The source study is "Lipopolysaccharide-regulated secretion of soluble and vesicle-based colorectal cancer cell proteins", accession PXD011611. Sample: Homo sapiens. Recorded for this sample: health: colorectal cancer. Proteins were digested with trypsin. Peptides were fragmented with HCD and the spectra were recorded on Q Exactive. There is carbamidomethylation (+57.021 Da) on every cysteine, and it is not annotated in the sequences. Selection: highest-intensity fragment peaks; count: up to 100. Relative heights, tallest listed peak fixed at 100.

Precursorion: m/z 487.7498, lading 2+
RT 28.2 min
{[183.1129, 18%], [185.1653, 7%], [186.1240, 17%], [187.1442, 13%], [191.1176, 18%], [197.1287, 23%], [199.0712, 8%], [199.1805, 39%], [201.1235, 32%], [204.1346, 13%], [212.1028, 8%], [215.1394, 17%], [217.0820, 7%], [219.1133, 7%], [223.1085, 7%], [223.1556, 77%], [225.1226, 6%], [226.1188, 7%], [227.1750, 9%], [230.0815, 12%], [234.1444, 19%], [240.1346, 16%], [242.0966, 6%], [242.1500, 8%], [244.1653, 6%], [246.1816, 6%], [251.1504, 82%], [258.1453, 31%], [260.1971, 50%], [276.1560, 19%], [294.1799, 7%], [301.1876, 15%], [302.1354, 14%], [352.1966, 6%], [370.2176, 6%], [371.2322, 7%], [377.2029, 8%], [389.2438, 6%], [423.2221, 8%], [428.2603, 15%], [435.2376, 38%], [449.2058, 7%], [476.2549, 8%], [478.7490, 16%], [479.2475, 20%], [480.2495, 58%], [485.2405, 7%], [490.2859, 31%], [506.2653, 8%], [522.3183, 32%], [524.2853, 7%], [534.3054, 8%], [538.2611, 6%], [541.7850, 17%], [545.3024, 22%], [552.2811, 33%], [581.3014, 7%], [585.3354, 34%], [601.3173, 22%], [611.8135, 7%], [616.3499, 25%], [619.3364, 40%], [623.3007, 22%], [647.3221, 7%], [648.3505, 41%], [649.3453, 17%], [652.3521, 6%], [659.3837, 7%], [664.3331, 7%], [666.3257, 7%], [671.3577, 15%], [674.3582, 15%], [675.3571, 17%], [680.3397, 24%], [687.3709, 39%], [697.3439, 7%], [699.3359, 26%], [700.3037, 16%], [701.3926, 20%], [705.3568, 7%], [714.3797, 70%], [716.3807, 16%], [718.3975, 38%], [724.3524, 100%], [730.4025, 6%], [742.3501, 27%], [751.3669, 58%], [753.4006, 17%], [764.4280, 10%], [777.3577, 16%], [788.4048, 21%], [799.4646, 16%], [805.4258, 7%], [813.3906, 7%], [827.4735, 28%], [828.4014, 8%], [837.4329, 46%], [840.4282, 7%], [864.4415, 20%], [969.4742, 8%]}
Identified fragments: 276.1560 y2+; 423.2221 y3+; 623.3007 y5+; 724.3524 y6+; 837.4329 y7+; 251.1504 b2+; 352.1966 b3+; 552.2811 b5+; 699.3359 b6+; 828.4014 b7+; 258.1453 y2-H2O+; 223.1556 a2+; 524.2853 a5+; 478.7490 precursor-H2O++; 302.1354 int. TGE[Methyl]; 449.2058 int. TGE[Methyl]F
Best match: HLTGE[Methyl]FEK
How sure: highly likely
Runners-up: none close
Calculated mass: 973.4869 Da
Intensity explained: 26%
From protein: GTP-binding nuclear protein Ran (RAN, P62826)
Neutral mass: 973.485 Da